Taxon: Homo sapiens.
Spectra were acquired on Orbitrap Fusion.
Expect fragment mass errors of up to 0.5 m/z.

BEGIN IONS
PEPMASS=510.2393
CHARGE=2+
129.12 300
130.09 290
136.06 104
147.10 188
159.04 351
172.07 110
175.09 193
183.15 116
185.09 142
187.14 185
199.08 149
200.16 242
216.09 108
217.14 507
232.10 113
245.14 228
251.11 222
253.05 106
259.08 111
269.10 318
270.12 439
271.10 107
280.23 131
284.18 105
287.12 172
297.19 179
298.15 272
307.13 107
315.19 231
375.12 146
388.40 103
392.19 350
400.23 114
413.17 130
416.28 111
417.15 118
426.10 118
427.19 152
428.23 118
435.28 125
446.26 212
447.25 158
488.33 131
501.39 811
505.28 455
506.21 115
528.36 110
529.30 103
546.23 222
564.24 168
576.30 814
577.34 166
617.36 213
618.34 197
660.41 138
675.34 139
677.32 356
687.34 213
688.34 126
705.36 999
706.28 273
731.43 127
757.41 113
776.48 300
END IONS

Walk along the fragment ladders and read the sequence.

Precursor m/z 510.2393 at 2+ works out to 1018.464 Da neutral mass.

The y series goes from the C-terminus, and its starting value is water plus a proton (19.018):
y1 175.09: +156.07 = R
y2 232.10: +57.01 = G
y3 392.19: +160.09 = C(+57.02)
y4 505.28: +113.09 = L/I
y5 576.30: +71.02 = A
y6 705.36: +129.06 = E
Subtract the last y ion from the whole peptide (MH+): 314.11 = a mass that would fit K/Q + W

Reading, N- to C-terminus: (314.11 Da)EALC(+57.02)GR (unresolved stretches are given as masses). Mass does not tell L from I, so L stands for either.

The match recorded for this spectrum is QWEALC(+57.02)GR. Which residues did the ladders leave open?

- QW: calculated 314.138, observed 314.11
Total: 1018.465 Da calculated, 1018.464 Da from the precursor.

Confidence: 99%
Ions assigned:
mz,ion
159.04,Imm-W
175.09,y1
232.10,y2
287.12,a2
297.19,b2-H2O
298.15,b2-NH3
315.19,b2
375.12,y3-NH3
392.19,y3
416.28,a3
426.10,b3-H2O
427.19,b3-NH3
446.26,y7²⁺
501.39,precursor-H2O²⁺
505.28,y4
506.21,y4 13C
576.30,y5
577.34,y5 13C
687.34,y6-H2O
705.36,y6
706.28,y6 13C